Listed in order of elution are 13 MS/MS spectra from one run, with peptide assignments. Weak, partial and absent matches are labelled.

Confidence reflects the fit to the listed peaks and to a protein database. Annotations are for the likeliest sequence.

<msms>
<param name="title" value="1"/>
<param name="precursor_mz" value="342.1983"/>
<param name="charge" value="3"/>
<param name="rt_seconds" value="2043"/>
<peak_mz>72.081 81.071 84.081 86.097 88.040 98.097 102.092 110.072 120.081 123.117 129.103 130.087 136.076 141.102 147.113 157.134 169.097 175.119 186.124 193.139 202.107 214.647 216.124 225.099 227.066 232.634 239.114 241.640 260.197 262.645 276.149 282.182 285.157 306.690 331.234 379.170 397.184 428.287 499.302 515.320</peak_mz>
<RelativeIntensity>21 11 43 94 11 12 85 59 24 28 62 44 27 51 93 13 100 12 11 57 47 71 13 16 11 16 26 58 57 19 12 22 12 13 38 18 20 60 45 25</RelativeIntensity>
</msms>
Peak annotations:
| m/z | ion |
|---|---|
| 84.081 | K-NH3 immonium |
| 86.097 | L/I immonium |
| 110.072 | H immonium |
| 129.103 | y1-H2O |
| 130.087 | y1-NH3 |
| 147.113 | y1 |
| 214.647 | y4(2+) |
| 260.197 | y2 |
| 282.182 | int. PAL |
| 331.234 | y3 |
| 379.170 | b4-H2O |
| 397.184 | b4 |
| 428.287 | y4 |
| 515.320 | y5 |
Candidate: ATHSLSPALK
Assignment confidence: very high, 99%

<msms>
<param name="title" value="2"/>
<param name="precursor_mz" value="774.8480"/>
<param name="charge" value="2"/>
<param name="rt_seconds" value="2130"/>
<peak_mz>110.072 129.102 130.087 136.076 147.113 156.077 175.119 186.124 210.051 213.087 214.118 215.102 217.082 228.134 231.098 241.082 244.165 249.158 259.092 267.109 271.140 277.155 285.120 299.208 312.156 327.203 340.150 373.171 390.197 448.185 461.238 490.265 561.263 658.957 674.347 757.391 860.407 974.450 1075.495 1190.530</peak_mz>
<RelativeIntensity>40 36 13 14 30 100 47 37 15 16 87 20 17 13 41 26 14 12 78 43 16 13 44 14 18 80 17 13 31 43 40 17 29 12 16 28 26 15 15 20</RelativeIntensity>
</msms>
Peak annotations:
| m/z | ion |
|---|---|
| 129.102 | y1-H2O |
| 130.087 | y1-NH3 |
| 147.113 | y1 |
| 231.098 | a2 |
| 241.082 | b2-H2O |
| 259.092 | b2 |
| 340.150 | b3-H2O |
| 373.171 | y3-NH3 |
| 390.197 | y3 |
| 461.238 | y4 |
| 674.347 | y6 |
| 860.407 | y8 |
| 974.450 | y9 |
| 1075.495 | y10 |
| 1190.530 | y11 |
Candidate: EEVDTNGENVANEK selected as M+1
Assignment confidence: very high, 99%

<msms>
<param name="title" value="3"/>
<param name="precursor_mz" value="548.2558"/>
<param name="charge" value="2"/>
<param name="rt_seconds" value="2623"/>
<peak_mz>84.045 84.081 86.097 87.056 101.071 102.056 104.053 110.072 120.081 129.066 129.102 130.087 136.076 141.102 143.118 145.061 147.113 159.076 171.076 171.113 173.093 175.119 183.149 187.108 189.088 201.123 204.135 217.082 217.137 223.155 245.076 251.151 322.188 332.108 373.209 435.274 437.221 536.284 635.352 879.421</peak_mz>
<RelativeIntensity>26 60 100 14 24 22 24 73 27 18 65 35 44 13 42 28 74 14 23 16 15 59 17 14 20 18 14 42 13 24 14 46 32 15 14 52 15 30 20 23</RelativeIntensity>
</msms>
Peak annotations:
| m/z | ion |
|---|---|
| 84.045 | E-H2O immonium |
| 102.056 | E immonium |
| 104.053 | M immonium |
| 175.119 | y1 |
| 189.088 | a2 |
| 217.082 | b2 |
| 332.108 | b3 |
| 437.221 | y3 |
| 536.284 | y4 |
| 635.352 | y5 |
| 879.421 | y7 |
Candidate: TDDEVVVM(+31.99)R
Assignment confidence: high, 90%

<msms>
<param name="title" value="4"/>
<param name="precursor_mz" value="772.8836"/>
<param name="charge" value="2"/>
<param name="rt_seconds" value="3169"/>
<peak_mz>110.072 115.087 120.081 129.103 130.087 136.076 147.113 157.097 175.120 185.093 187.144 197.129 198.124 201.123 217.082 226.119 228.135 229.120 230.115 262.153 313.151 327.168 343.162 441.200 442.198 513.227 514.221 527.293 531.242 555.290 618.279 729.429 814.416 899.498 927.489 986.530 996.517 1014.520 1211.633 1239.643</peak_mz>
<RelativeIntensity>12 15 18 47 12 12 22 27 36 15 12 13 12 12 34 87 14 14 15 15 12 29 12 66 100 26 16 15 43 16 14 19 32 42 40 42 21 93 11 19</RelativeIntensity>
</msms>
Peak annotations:
| m/z | ion |
|---|---|
| 187.144 | a2 |
| 197.129 | b2-H2O |
| 313.151 | int. SPQ |
| 327.168 | int. PQT |
| 442.198 | int. PQTD |
| 513.227 | y5-H2O |
| 514.221 | y5-NH3 |
| 531.242 | y5 |
| 618.279 | y6 |
| 814.416 | b7 |
| 899.498 | a8 |
| 927.489 | b8 |
| 986.530 | a9 |
| 996.517 | b9-H2O |
| 1014.520 | b9 |
| 1239.643 | b11 |
Candidate: TIREEGQISPQTDA
Assignment confidence: high, 90%

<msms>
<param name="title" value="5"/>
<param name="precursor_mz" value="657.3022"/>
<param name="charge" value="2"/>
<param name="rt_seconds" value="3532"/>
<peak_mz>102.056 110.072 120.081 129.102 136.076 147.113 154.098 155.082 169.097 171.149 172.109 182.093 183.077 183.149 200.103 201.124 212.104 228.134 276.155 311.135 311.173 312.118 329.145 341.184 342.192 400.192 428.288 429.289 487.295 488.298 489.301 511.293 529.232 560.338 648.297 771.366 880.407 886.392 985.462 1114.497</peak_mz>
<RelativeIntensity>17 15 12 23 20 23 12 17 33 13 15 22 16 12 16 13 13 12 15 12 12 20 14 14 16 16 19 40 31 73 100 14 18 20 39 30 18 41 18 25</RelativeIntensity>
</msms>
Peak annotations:
| m/z | ion |
|---|---|
| 102.056 | E immonium |
| 172.109 | a2 |
| 182.093 | b2-H2O |
| 183.077 | b2-NH3 |
| 200.103 | b2 |
| 311.135 | b3-H2O |
| 312.118 | b3-NH3 |
| 329.145 | b3 |
| 400.192 | y4 |
| 529.232 | y5 |
| 648.297 | prec-H2O(2+) |
| 771.366 | y7 |
| 886.392 | y8 |
| 985.462 | b9 |
| 1114.497 | y10 |
Candidate: QAEVDLEEAN(-17.03)GR
Assignment confidence: moderate, 70%

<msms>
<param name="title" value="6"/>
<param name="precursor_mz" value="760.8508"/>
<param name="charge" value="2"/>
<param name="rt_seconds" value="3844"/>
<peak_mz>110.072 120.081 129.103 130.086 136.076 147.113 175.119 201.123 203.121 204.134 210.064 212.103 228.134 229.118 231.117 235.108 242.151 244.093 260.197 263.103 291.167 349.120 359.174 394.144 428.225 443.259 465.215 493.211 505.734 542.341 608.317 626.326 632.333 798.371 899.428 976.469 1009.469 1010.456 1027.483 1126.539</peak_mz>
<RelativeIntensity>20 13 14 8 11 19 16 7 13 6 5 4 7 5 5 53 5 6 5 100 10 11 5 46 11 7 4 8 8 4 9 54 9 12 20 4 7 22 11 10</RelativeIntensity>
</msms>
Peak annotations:
| m/z | ion |
|---|---|
| 110.072 | H immonium |
| 120.081 | F immonium |
| 129.103 | y1-H2O |
| 130.086 | y1-NH3 |
| 147.113 | y1 |
| 203.121 | int. MV-CO |
| 204.134 | y2 |
| 228.134 | int. VQ |
| 231.117 | int. MV |
| 235.108 | a2 |
| 263.103 | b2 |
| 291.167 | y3 |
| 359.174 | int. MVQ |
| 394.144 | b3 |
| 428.225 | y4 |
| 465.215 | a4 |
| 493.211 | b4 |
| 505.734 | y10-NH3(2+) |
| 608.317 | y6-H2O |
| 626.326 | y6 |
| 798.371 | y8 |
| 899.428 | y9 |
| 1009.469 | y10-H2O |
| 1010.456 | y10-NH3 |
| 1027.483 | y10 |
| 1126.539 | y11 |
Candidate: DFMVQTGDPTHSGK selected as M+1
Assignment confidence: very high, 99%

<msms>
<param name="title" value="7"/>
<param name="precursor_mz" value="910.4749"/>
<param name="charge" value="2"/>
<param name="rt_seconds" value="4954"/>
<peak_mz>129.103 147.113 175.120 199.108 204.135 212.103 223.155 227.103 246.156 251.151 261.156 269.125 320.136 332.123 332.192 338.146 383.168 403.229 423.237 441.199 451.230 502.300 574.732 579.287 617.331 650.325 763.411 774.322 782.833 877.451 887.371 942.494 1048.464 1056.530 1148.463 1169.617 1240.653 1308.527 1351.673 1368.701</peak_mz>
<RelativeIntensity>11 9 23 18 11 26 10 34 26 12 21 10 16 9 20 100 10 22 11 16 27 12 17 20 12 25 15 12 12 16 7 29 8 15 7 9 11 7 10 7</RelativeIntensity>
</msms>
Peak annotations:
| m/z | ion |
|---|---|
| 129.103 | y1-H2O |
| 147.113 | y1 |
| 199.108 | int. PE-CO |
| 204.135 | y2 |
| 212.103 | int. NP |
| 223.155 | int. HI-CO |
| 227.103 | int. PE |
| 251.151 | int. HI |
| 261.156 | y3 |
| 320.136 | b3-H2O |
| 332.192 | y4 |
| 338.146 | b3 |
| 403.229 | y5 |
| 423.237 | a4 |
| 441.199 | int. PEVD |
| 451.230 | b4 |
| 502.300 | y6 |
| 579.287 | b5 |
| 617.331 | y7 |
| 650.325 | b6 |
| 763.411 | b7 |
| 877.451 | b8 |
| 942.494 | y10 |
| 1056.530 | y11 |
| 1169.617 | y12 |
| 1240.653 | y13 |
| 1351.673 | y14-NH3 |
| 1368.701 | y14 |
Candidate: AEHIQAINPEVDVAAGGK selected as M+1
Assignment confidence: very high, 99%

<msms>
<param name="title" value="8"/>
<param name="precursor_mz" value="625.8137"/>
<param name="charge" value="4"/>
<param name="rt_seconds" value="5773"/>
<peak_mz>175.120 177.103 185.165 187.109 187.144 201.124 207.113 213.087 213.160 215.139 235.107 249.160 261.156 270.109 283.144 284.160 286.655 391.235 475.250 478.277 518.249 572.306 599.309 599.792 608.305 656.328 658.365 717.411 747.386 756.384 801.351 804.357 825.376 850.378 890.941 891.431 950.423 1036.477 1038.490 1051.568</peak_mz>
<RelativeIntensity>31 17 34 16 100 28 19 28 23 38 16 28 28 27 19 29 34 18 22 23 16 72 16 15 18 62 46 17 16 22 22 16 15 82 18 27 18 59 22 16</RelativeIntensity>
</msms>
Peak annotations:
| m/z | ion |
|---|---|
| 249.160 | a2 |
| 261.156 | y2 |
| 270.109 | int. PGD |
| 286.655 | y5(2+) |
| 475.250 | y4 |
| 572.306 | y5 |
| 599.309 | b9(2+) |
| 656.328 | b10(2+) |
| 747.386 | b12-H2O(2+) |
| 756.384 | b12(2+) |
| 890.941 | b15(2+) |
| 891.431 | y8 |
Candidate: IYEQLQREHNISPGDFPDVNK selected as M+1
Assignment confidence: high, 90%

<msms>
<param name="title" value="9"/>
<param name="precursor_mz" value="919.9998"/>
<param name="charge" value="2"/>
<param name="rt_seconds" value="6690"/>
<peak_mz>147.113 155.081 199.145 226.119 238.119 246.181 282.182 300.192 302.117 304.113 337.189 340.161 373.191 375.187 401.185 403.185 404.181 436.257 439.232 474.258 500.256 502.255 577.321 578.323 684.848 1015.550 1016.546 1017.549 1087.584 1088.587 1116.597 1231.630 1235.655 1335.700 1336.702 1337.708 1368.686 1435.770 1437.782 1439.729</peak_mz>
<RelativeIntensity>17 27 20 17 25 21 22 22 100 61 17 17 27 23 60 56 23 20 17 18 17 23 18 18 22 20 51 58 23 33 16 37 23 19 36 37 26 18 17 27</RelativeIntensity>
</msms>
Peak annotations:
| m/z | ion |
|---|---|
| 199.145 | b2 |
| 282.182 | b3-H2O |
| 300.192 | b3 |
| 684.848 | y13(2+) |
| 1116.597 | y11 |
| 1231.630 | y12 |
| 1368.686 | y13 |
| 1439.729 | y14 |
Candidate: VVTVAHDEASALLQAASR selected as M+1
Assignment confidence: high, 90%

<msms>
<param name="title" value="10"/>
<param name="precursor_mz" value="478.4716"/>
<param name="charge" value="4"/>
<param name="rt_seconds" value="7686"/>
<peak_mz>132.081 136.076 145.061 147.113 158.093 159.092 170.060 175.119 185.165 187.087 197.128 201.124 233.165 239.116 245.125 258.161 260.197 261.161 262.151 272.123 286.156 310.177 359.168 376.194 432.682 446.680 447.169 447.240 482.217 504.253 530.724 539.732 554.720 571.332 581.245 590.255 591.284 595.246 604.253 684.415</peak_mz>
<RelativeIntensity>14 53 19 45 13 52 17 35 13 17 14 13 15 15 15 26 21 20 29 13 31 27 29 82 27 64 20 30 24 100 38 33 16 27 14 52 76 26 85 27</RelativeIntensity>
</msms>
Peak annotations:
| m/z | ion |
|---|---|
| 158.093 | y1-NH3 |
| 159.092 | W immonium |
| 175.119 | y1 |
| 245.125 | y2-NH3 |
| 258.161 | a2 |
| 262.151 | y2 |
| 286.156 | b2 |
| 359.168 | y3-NH3 |
| 376.194 | y3 |
| 504.253 | y5 |
| 591.284 | y6 |
Candidate: VWLDPNEVSEISGANSR + a calcium ion in place of two protons (+37.947 Da) (site open)
Assignment confidence: low, 40%

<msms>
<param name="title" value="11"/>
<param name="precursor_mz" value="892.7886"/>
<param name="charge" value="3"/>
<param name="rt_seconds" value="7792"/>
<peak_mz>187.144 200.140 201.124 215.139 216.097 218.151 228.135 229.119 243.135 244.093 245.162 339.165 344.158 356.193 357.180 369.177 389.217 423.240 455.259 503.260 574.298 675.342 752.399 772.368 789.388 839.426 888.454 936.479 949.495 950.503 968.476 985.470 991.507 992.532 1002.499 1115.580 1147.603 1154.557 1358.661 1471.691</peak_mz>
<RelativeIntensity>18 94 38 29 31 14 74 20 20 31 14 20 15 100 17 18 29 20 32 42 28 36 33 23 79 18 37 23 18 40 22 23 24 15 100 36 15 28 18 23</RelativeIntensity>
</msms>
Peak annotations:
| m/z | ion |
|---|---|
| 187.144 | int. TL-CO |
| 200.140 | a2 |
| 201.124 | y2-NH3 |
| 215.139 | int. TL |
| 216.097 | int. NT |
| 218.151 | y2 |
| 228.135 | b2 |
| 229.119 | int. LD |
| 244.093 | int. DQ |
| 339.165 | b3-NH3 |
| 344.158 | int. TANG |
| 356.193 | b3 |
| 357.180 | int. LDQ |
| 389.217 | y4 |
| 455.259 | b4 |
| 503.260 | y5 |
| 574.298 | y6 |
| 675.342 | y7 |
| 772.368 | y8-NH3 |
| 789.388 | y8 |
| 888.454 | y9 |
| 985.470 | y10-NH3 |
| 1002.499 | y10 |
| 1115.580 | y11 |
| 1358.661 | y13 |
Candidate: NIQVQTAGGSFTLDQINVNTANGNAK selected as M+1
Assignment confidence: very high, 99%

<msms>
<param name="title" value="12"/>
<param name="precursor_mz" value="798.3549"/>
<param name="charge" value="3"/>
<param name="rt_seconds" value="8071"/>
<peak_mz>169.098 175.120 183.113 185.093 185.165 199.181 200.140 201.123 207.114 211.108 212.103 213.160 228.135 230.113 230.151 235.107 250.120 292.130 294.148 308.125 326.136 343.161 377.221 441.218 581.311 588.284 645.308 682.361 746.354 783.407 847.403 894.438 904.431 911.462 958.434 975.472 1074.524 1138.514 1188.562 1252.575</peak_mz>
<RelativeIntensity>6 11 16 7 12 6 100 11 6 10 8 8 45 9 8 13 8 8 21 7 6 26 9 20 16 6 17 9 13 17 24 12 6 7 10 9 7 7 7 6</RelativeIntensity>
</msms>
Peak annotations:
| m/z | ion |
|---|---|
| 200.140 | a2 |
| 211.108 | b2-NH3 |
| 212.103 | int. TQ-H2O |
| 228.135 | b2 |
| 230.113 | int. TQ |
| 230.151 | y2-CH4SO |
| 292.130 | int. YQ |
| 294.148 | y2 |
| 308.125 | int. GYS |
| 326.136 | b3-NH3 |
| 343.161 | b3 |
| 377.221 | y3-CH4SO |
| 441.218 | y3 |
| 581.311 | y5-CH4SO |
| 588.284 | y4 |
| 645.308 | y5 |
| 682.361 | y6-CH4SO |
| 746.354 | y6 |
| 783.407 | y7-CH4SO |
| 847.403 | y7 |
| 911.462 | y8-CH4SO |
| 958.434 | y8-NH3 |
| 1074.524 | y9-CH4SO |
| 1188.562 | y10-CH4SO |
| 1252.575 | y10 |
Candidate: NIDFN(+0.98)GYSTQNYQTTGFFM(+15.99)K
Assignment confidence: high, 85%

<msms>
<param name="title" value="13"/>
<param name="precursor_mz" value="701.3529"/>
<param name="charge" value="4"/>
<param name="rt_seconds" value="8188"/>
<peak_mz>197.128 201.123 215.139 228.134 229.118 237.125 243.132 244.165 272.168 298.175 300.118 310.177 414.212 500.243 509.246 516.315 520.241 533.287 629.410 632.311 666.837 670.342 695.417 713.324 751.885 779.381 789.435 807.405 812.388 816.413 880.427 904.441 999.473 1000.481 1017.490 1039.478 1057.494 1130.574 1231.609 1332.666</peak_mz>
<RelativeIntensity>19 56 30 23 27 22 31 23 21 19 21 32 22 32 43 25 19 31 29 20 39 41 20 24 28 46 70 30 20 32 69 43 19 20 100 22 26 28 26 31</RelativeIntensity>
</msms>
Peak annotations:
| m/z | ion |
|---|---|
| 197.128 | int. IT-H2O |
| 201.123 | int. SL |
| 215.139 | int. IT |
| 243.132 | int. LE |
| 298.175 | b3 |
| 500.243 | y8-H2O(2+) |
| 509.246 | y8(2+) |
| 520.241 | b10-H2O(2+) |
| 632.311 | y5 |
| 666.837 | y11(2+) |
| 713.324 | b6 |
| 751.885 | y13(2+) |
| 779.381 | y6 |
| 807.405 | y14-H2O(2+) |
| 812.388 | b7 |
| 816.413 | y14(2+) |
| 880.427 | y7 |
| 999.473 | y8-H2O |
| 1000.481 | y8-H2O isotope |
| 1017.490 | y8 |
| 1039.478 | b10-H2O |
| 1057.494 | b10 |
| 1130.574 | y9 |
| 1231.609 | y10 |
| 1332.666 | y11 |
Candidate: SPLYDHVSASLEGITTIHTFQQSNR selected as M+1
Assignment confidence: very high, 99%

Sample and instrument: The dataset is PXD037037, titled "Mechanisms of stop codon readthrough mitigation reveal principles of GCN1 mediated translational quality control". The study covers Caenorhabditis elegans and Homo sapiens. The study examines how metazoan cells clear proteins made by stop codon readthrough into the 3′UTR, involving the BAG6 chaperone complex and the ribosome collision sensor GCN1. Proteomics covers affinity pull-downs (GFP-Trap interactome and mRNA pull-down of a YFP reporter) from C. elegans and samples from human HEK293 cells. The enzyme used for digestion was trypsin. Instrument = Q Exactive HF; fragmentation = HCD.